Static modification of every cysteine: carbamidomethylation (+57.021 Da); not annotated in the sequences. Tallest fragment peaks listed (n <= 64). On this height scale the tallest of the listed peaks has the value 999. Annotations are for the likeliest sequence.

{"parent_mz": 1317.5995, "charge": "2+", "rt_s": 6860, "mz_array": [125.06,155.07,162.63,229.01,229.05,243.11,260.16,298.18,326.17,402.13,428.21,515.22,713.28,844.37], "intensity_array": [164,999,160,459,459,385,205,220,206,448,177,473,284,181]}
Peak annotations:
515.22 b4
402.13 b3
713.28 b6-H2O
298.18 internal PLS
260.16 y2
844.37 b7
Peptide call: (+42.01)-M(+15.99)DPLSELQDDLTLDDTSEALNQL - 60%; alternatively another sequence or form - 40%
Precursor neutral mass: 2633.184 Da

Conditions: Sample from Homo sapiens. Sample details: material: frontal cortex; clinical group: Alzheimer's disease. Digestion protease: Lys-N. How were the spectra acquired? On Orbitrap Eclipse, using HCD.